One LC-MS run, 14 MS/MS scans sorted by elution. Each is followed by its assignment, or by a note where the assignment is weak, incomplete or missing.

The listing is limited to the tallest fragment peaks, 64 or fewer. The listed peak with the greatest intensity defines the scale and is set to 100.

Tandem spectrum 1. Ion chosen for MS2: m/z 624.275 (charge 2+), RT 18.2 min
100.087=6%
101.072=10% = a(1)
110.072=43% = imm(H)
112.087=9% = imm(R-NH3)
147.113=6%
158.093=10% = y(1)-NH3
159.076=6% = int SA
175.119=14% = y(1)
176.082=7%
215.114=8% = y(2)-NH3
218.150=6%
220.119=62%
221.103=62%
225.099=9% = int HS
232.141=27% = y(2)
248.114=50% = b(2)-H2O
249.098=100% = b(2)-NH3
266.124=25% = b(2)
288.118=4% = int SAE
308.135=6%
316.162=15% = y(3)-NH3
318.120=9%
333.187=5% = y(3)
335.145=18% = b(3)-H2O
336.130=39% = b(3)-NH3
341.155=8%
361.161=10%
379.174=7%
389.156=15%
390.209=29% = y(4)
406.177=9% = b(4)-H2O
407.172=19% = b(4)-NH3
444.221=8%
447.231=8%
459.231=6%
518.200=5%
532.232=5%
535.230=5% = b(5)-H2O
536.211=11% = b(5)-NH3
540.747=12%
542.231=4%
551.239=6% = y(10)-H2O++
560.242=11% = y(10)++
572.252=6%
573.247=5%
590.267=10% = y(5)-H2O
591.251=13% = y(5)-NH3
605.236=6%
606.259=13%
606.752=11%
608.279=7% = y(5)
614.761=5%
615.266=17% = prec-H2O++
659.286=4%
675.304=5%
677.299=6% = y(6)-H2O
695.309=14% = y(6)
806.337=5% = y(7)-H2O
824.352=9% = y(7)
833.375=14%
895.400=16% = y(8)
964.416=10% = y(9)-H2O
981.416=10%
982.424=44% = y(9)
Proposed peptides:
- QHSAESW(diox)GTGR, 90%

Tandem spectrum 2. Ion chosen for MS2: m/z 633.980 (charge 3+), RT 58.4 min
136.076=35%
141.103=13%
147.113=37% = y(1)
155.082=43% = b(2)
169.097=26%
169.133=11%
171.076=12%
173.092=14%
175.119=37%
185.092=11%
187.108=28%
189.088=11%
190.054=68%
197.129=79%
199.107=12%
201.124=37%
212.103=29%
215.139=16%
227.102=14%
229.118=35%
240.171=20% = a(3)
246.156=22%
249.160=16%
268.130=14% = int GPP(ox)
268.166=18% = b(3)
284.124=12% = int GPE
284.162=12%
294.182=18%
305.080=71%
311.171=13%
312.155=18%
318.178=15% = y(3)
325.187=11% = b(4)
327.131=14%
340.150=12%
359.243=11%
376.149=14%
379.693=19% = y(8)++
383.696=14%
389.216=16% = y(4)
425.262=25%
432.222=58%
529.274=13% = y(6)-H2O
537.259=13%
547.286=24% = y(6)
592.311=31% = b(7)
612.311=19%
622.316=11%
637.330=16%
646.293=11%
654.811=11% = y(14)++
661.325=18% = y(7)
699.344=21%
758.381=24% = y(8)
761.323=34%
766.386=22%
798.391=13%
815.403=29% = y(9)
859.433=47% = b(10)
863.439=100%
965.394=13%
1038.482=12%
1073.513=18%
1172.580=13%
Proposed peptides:
- GPLGPP(ox)GPP(ox)GPEGPNGTAGNK, 65%
- something unlisted, 35%

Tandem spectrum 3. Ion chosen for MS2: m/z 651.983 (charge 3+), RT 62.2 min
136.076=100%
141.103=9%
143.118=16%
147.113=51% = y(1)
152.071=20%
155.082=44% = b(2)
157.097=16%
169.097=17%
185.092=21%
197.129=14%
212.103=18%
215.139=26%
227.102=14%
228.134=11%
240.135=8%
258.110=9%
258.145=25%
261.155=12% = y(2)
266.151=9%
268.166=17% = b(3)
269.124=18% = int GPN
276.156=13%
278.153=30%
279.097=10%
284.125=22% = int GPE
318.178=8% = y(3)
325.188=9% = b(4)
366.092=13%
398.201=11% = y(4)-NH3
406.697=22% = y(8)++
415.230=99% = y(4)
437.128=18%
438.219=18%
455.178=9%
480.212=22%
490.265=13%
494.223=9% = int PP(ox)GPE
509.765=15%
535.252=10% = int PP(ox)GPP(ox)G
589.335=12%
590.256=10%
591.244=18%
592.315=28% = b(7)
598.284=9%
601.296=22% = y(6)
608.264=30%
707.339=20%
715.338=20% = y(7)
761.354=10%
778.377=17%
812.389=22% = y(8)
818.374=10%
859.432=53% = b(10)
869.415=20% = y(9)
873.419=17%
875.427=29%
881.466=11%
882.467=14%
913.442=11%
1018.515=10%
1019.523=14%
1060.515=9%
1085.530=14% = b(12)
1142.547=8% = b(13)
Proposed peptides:
- GPLGPP(ox)GPP(ox)GPEGPNGEPGNK, 60%
- something unlisted, 40%

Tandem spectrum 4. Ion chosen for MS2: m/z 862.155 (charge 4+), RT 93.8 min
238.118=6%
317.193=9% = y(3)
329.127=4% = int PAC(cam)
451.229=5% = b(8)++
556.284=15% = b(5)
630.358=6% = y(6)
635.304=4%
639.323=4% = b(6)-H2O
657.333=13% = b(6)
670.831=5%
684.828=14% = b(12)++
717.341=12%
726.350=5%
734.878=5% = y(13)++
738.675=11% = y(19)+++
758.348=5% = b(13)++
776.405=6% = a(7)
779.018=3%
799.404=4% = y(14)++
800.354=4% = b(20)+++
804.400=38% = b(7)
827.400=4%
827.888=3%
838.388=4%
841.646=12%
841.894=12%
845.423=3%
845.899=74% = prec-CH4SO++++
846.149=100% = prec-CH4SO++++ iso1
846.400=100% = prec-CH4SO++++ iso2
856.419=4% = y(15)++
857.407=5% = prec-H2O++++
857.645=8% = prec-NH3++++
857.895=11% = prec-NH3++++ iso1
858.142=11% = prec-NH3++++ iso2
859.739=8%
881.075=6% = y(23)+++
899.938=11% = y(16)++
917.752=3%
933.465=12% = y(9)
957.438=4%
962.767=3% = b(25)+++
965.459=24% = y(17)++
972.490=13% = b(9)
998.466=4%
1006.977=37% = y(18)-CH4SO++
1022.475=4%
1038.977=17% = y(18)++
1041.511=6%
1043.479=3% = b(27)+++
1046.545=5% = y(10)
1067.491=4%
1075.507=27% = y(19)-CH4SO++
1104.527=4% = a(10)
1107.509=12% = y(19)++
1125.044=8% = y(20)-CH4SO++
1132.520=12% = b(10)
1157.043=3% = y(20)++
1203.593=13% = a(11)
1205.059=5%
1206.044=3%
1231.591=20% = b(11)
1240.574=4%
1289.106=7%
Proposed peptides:
- RANVDTFPAC(cam)VHM(ox)MSNEREHLSSEALEAAR isolated at M+1, 98%

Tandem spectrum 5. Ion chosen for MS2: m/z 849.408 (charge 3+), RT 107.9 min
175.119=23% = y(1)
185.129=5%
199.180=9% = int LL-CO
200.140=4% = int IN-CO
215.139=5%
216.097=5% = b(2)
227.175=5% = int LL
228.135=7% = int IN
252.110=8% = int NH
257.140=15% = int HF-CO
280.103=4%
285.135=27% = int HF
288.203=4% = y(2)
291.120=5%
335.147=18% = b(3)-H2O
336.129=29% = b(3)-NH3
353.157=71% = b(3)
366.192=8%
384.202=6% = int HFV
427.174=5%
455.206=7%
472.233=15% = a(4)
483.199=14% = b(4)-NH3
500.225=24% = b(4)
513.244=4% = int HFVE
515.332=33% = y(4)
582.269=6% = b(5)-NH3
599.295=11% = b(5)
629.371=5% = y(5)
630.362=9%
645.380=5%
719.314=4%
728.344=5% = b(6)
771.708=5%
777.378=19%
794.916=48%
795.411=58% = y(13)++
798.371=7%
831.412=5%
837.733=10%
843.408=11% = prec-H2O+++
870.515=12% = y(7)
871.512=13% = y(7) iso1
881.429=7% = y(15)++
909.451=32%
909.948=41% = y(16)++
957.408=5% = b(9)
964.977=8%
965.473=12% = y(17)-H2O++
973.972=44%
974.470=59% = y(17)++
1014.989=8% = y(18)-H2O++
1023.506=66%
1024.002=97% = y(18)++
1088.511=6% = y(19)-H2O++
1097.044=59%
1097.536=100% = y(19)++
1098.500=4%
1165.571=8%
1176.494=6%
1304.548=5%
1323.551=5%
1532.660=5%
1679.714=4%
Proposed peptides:
- TNHFVEGGDFGN(deam)REDQINNLLR, 50%
- TNHFVEGGDFGNREDQIN(deam)NLLR, 35%
- TNHFVEGGDFGNREDQ(deam)INNLLR, 5%

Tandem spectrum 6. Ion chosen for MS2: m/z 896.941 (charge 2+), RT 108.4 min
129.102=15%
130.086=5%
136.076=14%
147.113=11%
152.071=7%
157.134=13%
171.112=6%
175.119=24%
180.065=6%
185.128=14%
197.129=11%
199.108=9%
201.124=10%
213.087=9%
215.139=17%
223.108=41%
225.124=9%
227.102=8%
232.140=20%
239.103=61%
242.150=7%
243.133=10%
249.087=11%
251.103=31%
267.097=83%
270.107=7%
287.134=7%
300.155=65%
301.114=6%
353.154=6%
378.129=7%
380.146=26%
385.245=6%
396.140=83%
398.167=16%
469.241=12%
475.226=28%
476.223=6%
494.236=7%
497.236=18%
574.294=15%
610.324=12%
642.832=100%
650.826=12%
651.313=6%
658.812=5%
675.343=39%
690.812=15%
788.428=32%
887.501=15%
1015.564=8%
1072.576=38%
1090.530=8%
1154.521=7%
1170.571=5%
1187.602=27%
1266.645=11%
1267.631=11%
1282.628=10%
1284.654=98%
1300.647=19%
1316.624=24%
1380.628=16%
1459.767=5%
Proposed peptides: not identified

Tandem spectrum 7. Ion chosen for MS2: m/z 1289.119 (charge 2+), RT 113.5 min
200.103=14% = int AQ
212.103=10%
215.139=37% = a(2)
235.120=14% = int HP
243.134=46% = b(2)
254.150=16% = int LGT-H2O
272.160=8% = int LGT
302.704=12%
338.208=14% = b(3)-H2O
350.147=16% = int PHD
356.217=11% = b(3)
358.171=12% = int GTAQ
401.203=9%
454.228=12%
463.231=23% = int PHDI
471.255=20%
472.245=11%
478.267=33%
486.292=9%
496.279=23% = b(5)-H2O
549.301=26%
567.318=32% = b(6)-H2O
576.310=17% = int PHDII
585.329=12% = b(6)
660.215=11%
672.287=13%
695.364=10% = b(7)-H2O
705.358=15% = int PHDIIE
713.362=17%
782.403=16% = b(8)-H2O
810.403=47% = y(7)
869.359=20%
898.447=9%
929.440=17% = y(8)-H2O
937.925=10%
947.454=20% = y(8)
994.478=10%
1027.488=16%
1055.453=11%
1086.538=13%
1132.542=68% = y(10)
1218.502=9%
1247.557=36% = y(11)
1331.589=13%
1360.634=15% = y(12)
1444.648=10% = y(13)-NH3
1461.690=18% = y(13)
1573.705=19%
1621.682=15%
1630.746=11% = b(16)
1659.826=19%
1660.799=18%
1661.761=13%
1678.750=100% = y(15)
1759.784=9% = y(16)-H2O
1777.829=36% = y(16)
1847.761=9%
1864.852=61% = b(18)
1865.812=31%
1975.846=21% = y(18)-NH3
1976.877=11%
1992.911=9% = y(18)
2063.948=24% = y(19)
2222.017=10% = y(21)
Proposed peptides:
- EILGTAQSVGC(cam)TIDGQHPHDIIES, 99%

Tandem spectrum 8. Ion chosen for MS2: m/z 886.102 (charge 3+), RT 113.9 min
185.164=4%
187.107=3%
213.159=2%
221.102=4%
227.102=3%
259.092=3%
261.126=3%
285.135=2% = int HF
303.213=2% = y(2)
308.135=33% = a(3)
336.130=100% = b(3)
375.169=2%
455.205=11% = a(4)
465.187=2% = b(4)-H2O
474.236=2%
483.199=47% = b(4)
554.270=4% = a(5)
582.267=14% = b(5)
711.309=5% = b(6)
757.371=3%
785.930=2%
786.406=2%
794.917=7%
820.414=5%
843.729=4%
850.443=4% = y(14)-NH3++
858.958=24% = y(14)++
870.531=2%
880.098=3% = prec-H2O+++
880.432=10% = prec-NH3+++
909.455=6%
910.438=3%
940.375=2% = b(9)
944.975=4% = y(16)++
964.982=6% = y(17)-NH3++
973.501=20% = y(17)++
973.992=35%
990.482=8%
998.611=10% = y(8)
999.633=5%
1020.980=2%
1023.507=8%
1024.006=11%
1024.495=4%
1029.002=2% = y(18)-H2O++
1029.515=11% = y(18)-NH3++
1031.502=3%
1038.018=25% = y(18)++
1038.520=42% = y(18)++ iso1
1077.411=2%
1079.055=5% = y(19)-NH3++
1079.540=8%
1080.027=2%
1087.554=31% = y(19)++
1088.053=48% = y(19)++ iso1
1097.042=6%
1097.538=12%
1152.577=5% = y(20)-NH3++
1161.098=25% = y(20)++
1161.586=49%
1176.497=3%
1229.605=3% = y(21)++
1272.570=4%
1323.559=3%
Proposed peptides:
- TN(-nh3)HFVEGGDFGNREDQINNLLRK, 40%
- something unlisted, 60%

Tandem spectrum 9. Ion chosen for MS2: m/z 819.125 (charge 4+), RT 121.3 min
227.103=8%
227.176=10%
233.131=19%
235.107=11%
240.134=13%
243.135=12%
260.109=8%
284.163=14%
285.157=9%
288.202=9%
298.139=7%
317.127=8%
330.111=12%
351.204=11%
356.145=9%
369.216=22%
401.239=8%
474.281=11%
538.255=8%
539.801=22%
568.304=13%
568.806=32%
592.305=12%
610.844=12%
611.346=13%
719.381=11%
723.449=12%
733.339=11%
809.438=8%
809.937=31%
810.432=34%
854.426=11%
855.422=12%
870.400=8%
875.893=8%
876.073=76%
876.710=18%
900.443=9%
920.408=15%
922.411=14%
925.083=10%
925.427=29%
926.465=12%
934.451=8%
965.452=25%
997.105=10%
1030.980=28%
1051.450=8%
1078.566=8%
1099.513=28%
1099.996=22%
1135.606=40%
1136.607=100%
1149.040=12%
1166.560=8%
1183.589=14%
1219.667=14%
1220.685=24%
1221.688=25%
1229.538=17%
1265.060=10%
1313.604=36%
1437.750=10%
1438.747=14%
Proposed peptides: unknown

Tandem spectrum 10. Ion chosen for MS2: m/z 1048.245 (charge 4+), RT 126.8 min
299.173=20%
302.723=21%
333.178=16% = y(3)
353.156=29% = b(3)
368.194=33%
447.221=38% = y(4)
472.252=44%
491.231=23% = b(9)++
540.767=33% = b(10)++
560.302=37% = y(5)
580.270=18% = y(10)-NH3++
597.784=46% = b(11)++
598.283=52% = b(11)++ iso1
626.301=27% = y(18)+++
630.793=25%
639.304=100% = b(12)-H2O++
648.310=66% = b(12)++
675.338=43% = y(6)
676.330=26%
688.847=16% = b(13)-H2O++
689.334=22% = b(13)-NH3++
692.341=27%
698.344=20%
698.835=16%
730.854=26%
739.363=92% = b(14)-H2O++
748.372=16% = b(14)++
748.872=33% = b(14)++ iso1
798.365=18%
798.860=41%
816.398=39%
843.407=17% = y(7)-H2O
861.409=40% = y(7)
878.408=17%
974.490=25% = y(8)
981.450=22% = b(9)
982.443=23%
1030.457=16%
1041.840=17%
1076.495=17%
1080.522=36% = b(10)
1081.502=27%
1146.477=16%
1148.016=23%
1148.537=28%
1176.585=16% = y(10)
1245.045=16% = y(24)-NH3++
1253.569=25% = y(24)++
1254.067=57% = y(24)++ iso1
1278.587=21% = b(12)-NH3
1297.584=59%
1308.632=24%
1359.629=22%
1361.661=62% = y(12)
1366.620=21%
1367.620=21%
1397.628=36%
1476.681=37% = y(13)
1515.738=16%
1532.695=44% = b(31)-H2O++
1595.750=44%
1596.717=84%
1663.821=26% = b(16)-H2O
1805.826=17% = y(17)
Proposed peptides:
- TNHIGHTGYVNTVTVSPDGSLC(cam)ASGGKDGQAMLWDLNEGK isolated at M+3, 60%
- TNHIGHTGYVNTVTVSPDGSLC(cam)ASGGKDGQ(deam)AMLWDLNEGK isolated at M+2, 25%
- TNHIGHTGYVN(deam)TVTVSPDGSLC(cam)ASGGKDGQAMLWDLNEGK isolated at M+2, 5%

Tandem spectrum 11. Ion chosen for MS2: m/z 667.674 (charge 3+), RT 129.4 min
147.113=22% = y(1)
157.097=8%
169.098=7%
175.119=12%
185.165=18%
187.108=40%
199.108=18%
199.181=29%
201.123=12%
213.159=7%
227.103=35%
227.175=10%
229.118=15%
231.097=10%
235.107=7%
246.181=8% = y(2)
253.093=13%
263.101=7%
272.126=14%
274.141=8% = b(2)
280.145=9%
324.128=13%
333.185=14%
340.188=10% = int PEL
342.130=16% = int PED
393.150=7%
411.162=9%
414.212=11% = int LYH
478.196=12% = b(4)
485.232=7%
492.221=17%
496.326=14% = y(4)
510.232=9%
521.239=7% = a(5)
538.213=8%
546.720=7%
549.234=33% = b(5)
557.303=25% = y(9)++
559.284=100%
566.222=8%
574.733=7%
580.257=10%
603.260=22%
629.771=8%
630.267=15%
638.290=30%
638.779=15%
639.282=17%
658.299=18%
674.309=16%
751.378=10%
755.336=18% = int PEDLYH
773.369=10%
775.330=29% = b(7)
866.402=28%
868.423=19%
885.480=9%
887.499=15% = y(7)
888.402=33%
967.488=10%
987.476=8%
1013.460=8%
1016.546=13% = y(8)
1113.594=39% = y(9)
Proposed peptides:
- SK(cm)GM(ox)APELPEDLYHLVK, 70%
- something unlisted, 30%

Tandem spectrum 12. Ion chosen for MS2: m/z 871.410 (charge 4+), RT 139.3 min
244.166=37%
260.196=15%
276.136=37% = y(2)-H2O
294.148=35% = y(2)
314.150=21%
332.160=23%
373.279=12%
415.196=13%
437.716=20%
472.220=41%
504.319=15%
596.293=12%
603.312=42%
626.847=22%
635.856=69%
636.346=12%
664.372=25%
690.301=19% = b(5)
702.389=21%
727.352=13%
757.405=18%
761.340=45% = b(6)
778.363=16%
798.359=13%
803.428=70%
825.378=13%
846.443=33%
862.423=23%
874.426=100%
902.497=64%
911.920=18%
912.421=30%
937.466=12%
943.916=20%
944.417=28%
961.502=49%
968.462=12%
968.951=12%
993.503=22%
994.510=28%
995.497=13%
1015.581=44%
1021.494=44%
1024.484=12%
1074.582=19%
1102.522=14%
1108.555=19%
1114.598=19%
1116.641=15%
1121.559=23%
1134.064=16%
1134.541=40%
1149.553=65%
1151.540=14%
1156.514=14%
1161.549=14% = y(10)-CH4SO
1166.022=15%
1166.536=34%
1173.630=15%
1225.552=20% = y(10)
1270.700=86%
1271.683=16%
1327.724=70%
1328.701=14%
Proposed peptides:
- FRC(cam)PEAMFQPSFLGMESAGIHETSYNSIM(ox)K isolated at M+1, 55%
- something unlisted, 45%

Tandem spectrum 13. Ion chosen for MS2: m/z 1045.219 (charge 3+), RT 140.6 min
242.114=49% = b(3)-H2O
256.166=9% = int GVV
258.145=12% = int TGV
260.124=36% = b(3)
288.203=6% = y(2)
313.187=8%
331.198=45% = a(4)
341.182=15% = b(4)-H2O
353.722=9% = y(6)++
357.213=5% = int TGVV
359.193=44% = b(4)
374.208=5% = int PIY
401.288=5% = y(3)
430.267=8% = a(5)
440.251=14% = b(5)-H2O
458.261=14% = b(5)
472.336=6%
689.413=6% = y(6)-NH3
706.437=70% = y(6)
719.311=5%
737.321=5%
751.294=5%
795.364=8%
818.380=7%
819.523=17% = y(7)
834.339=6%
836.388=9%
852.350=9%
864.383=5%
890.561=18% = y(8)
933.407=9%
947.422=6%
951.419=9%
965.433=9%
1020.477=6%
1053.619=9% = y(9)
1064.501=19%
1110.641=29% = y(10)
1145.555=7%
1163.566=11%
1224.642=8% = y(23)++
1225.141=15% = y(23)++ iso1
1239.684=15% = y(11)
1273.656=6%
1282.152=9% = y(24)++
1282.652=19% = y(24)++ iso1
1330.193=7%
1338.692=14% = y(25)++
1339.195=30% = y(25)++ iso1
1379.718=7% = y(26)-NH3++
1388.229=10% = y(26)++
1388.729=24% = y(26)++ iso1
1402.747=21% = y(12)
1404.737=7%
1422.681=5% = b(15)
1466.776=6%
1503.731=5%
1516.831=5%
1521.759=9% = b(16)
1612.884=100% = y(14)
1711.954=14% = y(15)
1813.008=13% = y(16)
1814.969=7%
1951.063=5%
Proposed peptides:
- TTGVVLDSGD(-h2o)GVTHTVPIYEGYALPHAILR, 45%
- TTGVVLDS(-h2o)GDGVTHTVPIYEGYALPHAILR, 30%
- TTGVVLDSGDGVT(-h2o)HTVPIYEGYALPHAILR, 10%
- something unlisted, 15%

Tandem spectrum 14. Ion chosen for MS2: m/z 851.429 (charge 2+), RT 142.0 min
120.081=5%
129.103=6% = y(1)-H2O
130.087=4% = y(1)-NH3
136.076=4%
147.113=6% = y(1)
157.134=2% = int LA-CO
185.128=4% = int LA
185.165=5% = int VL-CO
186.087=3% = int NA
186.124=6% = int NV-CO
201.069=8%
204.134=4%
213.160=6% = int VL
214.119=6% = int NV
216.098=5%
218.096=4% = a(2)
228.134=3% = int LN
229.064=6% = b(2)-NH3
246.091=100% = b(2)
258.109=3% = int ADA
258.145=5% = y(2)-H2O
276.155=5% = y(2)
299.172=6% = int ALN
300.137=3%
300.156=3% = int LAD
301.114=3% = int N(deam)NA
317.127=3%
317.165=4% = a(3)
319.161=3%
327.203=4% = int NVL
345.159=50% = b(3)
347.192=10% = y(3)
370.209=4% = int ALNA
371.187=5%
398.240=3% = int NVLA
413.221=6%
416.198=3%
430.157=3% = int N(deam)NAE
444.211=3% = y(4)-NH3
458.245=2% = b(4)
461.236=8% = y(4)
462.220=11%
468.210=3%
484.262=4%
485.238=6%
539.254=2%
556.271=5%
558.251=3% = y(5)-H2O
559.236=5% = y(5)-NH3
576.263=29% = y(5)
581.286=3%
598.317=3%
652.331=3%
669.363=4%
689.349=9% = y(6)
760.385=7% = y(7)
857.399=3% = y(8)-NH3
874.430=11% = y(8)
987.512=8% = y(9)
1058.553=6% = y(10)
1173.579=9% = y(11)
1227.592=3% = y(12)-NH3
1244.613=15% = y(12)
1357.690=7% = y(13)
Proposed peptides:
- MNVLADALNAIN(deam)NAEK, 60%
- MNVLADALNAINN(deam)AEK, 35%

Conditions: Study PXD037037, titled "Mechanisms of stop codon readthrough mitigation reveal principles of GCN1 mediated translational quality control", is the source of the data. Organisms in this study: Caenorhabditis elegans and Homo sapiens. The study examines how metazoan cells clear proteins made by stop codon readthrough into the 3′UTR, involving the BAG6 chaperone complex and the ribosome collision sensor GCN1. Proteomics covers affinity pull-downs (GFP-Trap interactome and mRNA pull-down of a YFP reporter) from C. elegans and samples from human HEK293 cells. The enzyme used for digestion was trypsin. The fragmentation method was HCD, and the measurements were made on Q Exactive HF.